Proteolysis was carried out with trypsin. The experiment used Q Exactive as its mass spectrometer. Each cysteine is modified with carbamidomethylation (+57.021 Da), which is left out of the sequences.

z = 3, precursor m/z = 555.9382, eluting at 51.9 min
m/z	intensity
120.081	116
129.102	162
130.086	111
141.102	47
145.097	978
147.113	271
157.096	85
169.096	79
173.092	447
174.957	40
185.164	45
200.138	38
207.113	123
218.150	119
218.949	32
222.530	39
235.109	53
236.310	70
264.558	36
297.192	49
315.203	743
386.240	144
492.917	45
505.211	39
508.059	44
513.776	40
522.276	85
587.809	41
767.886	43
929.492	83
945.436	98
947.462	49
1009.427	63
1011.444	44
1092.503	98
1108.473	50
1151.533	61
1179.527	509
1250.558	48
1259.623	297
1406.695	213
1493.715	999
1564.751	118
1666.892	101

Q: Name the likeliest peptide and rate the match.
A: {"TASFSESRADEVAPAK": 0.99}

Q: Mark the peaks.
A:
  147.11 y1
  218.15 y2
  315.20 y3
  386.24 y4
  522.28 y10++
  1259.62 y12
  1406.70 y13
  1493.72 y14
  1564.75 y15
  173.09 b2
  129.10 y1-H2O
  130.09 y1-NH3
  200.14 y2-H2O
  297.19 y3-H2O
  145.10 a2
  141.10 int AP-CO
  169.10 int AP
  207.11 int SF-CO
  235.11 int SF
  120.08 imm. F

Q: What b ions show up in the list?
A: b2.

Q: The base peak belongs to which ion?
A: You are looking at y14 at m/z 1493.715, which corresponds to the last 14 residues (SFSESRADEVAPAK), charge 1+.

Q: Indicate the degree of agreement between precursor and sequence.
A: The computed m/z is 555.9408; the error is therefore -4.7 ppm.

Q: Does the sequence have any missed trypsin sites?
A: The enzyme failed to cut after R8, giving a count of 1.